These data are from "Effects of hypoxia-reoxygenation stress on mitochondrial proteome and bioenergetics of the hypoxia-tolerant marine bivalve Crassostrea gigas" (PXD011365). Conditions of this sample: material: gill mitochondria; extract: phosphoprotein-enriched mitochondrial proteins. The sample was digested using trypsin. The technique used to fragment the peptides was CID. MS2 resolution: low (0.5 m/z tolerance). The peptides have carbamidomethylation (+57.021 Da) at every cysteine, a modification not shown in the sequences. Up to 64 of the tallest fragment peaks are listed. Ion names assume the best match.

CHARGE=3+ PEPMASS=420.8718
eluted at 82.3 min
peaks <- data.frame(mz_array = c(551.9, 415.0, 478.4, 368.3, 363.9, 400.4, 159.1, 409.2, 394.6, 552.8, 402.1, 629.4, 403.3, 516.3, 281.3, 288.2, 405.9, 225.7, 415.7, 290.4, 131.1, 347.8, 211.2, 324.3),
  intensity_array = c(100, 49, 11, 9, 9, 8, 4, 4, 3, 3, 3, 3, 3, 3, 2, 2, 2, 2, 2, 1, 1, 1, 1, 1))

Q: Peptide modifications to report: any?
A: No, none.

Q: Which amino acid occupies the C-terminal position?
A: R (arginine).

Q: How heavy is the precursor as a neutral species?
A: The value is 1259.594 Da, the product of (m/z − 1.00728) and 3.

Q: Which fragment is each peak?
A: 478.4 = y7(2+), 551.9 = y8(2+), 368.3 = y8(3+), 159.1 = b2, 415.0 = precursor-H2O(3+)

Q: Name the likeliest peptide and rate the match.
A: GTFNFDEFKR - almost certain, 99%